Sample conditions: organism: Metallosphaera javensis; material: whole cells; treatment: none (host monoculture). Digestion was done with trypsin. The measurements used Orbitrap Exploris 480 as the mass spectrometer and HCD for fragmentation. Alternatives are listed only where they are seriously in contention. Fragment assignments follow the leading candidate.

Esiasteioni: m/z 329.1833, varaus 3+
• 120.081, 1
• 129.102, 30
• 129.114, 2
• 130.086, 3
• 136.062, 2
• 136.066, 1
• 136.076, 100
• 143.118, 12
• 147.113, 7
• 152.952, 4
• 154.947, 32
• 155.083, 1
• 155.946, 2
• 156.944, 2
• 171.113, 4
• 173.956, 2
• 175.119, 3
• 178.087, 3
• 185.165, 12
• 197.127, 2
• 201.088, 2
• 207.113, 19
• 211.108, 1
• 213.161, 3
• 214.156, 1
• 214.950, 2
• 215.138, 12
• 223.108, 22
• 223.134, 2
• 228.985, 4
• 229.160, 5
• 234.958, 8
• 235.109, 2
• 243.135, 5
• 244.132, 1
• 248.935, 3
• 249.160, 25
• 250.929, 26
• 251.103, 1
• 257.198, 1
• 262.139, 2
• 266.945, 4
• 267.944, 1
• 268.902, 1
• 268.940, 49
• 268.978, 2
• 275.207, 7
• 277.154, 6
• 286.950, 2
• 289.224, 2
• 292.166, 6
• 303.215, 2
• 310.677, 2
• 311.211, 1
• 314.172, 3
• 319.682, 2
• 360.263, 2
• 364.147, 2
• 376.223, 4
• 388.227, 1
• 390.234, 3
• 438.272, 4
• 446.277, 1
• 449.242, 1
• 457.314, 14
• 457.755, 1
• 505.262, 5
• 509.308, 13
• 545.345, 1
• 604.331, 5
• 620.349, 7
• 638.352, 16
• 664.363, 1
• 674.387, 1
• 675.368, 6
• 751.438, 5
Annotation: 147.11 (y1 +K); 275.21 (y2 +K); 438.27 (y3 +Y); 509.31 (y4 +A); 638.35 (y5 +E); 319.68 (y5²⁺); 751.44 (y6 +L); 376.22 (y6²⁺); 457.76 (y7²⁺ +Y); 235.11 (b2 +AY); 129.10 (y1-H2O); 130.09 (y1-NH3); 257.20 (y2-H2O); 620.35 (y5-H2O); 310.68 (y5-H2O²⁺); 449.24 (y7-NH3²⁺); 207.11 (a2); 314.17 (int. LEA); 136.08 (imm. Y)
Proposed peptide: AYLEAYKK
P(correct): 99%
PTMs: none | Calculated mass: 984.5280 Da | Precursor mass error: +0.0 ppm | Bonds covered: 7 of 7 | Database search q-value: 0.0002 | Measured neutral mass: 984.528 Da | Order not fixed by the main ion series: none